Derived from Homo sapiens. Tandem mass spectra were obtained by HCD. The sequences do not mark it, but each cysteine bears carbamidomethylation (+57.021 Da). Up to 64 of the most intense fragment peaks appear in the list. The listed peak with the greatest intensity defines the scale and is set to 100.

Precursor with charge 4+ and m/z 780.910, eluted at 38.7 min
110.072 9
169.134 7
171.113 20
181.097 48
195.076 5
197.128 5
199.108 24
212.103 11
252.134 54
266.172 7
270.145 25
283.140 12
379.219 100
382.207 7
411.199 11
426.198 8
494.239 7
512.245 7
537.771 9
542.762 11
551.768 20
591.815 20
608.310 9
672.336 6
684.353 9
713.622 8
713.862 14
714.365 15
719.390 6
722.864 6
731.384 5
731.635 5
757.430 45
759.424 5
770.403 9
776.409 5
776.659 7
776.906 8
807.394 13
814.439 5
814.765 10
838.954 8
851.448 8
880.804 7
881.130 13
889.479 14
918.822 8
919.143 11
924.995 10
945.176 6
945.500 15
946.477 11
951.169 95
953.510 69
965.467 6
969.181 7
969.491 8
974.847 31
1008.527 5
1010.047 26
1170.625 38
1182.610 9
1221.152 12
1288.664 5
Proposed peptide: PTAPNAQTPSHLGATLPVGQPVGGDPEVRKQ[+0.9840] (near certain, 99%)
Modifications: deamidation on Q31 | Chemical formula: C135H218N40O45 | Explained intensity: 86% | Backbone bonds with an ion: 16 of 30 | Measured neutral mass: 3119.611 Da | Order taken from the database: A6-Q7, P9-S10, L16-V18, G19-Q20, P21-D25, P26-Q31
Marked peaks: imm. H (110.072) | internal-PV-CO (169.134) | a_2 (171.113) | b_2-H2O (181.097) | internal-PV (197.128) | b_2 (199.108) | internal-PN (212.103) | b_3-H2O (252.134) | b_3 (270.145) | internal-APN (283.140) | y_6^2 (379.219) | internal-PNAQ (411.199) | internal-PVGGD (426.198) | internal-PNAQT (512.245) | b_11-H2O^2 (542.762) | b_11^2 (551.768) | y_11^2 (591.815) | b_12^2 (608.310) | b_14^2 (672.336) | y_13^2 (684.353) | y_28^4 (713.622) | b_15-H2O^2 (713.862) | b_15-H2O^2 13C (714.365) | y_21^3 (719.390) | b_15^2 (722.864) | y_29^4 (731.384) | y_29^4 13C (731.635) | y_6 (757.430) | b_16-H2O^2 (770.403) | parent-H2O^4 (776.409) | parent-NH3^4 (776.659) | parent-NH3^4 13C (776.906) | y_24^3 (814.439) | y_16^2 (838.954) | y_26^3 (880.804) | y_17^2 (889.479) | y_27^3 (918.822) | y_18^2 (924.995) | y_28^3 (951.169) | y_19^2 (953.510) | b_10 (965.467) | y_29^3 (974.847) | y_30^3 (1008.527) | y_20^2 (1010.047) | y_23^2 (1170.625) | y_11 (1182.610) | y_24^2 (1221.152)